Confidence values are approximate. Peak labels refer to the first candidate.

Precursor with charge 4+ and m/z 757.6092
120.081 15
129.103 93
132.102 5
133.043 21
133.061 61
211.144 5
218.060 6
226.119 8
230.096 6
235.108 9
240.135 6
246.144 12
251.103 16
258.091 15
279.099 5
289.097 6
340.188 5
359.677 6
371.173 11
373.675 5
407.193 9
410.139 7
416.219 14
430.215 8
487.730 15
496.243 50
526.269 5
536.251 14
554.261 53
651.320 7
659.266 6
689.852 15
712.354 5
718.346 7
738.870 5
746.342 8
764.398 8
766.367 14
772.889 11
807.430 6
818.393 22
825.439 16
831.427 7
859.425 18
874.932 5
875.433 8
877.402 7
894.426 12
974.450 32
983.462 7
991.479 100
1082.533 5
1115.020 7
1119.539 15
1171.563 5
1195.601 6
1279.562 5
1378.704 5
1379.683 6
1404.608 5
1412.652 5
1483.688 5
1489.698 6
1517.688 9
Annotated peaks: 133.061 y1 | 246.144 y2 | 766.367 y6 | 894.426 y7 | 991.479 y8 | 496.243 y8^2+ | 1119.539 y10 | 1279.562 y11 | 279.099 b2 | 407.193 b3 | 554.261 b4 | 651.320 b5 | 764.398 b6 | 689.852 b11^2+ | 818.393 b13^2+ | 874.932 b14^2+ | 983.462 b16^2+ | 877.402 y7-NH3 | 974.450 y8-NH3 | 487.730 y8-NH3^2+ | 536.251 b4-H2O | 875.433 b7-H2O | 251.103 a2 | 526.269 a4 | 211.144 int. PL | 218.060 int. C[+57.0215]G | 226.119 int. PQ | 230.096 int. PC[+57.0215]-CO | 258.091 int. PC[+57.0215] | 289.097 int. QC[+57.0215] | 340.188 int. PLE | 371.173 int. IPC[+57.0215] | 659.266 int. PC[+57.0215]LC[+57.0215]GA | 712.354 int. PLEDEK | 746.342 int. PQC[+57.0215]RGF | 120.081 immonium F | 133.043 immonium C(cam)
ID: DYKFPLEDEKIPC[+57.0215]LC[+57.0215]GAPQC[+57.0215]RGFLN [high]
Elemental formula: C133H203N35O40S3
Monoisotopic mass: 3026.4089 Da
Mass error: -0.4 ppm
Explained intensity: 68%
Bond coverage: 15 of 24
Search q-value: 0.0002
Neutral mass: 3026.408 Da
Residues whose order the peaks leave open: D1-Y2, E7-I11, P12-C13, C20-F23

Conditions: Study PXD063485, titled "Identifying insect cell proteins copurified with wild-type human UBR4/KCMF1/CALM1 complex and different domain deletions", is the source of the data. The biological source of the sample is Trichoplusia ni. The enzyme used for digestion was Asp-N. The spectra come from Orbitrap Exploris 480, and fragmentation was by HCD.